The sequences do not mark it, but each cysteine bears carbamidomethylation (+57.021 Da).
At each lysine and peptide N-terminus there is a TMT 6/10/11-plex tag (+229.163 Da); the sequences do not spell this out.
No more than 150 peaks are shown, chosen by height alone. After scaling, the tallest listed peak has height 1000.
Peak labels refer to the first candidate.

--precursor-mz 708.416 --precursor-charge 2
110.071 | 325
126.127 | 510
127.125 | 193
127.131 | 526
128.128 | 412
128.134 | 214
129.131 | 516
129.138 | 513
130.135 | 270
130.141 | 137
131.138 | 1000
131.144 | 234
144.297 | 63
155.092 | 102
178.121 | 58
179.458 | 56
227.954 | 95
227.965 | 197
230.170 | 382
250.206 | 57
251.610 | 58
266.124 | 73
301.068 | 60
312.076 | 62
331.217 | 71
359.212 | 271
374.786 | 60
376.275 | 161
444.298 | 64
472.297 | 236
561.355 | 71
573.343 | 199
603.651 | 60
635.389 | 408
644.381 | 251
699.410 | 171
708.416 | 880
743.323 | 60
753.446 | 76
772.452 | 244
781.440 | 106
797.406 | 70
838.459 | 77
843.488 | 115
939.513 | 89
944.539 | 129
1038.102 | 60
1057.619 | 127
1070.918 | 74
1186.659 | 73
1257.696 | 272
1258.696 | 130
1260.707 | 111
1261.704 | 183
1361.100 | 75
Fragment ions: 110.071 is H immonium, 126.127 is tag reporter, 127.125 is tag reporter, 127.131 is tag reporter, 128.128 is tag reporter, 128.134 is tag reporter, 129.131 is tag reporter, 129.138 is tag reporter, 130.135 is tag reporter, 130.141 is tag reporter, 131.138 is tag reporter, 131.144 is tag reporter, 230.170 is whole tag, 266.124 is internal AHG, 331.217 is a1, 359.212 is b1, 376.275 is y1, 444.298 is a2, 472.297 is b2, 573.343 is b3, 635.389 is y4, 644.381 is b4, 699.410 is prec-H2O++, 708.416 is prec++, 753.446 is a5, 772.452 is y5, 781.440 is b5, 838.459 is b6, 843.488 is y6, 939.513 is b7, 944.539 is y7, 1057.619 is y8
Suggested sequence: ELTAHGTTK [0.99]
Chemical formula: C56[13C]8H108N14[15N]2O19
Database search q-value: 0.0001
Observed mass: 1414.817 Da

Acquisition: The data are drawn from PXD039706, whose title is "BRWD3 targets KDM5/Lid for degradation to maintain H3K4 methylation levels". Sample from Drosophila melanogaster. Proteins were subjected to digestion with trypsin. Instrument: Orbitrap Fusion (fragmentation by HCD).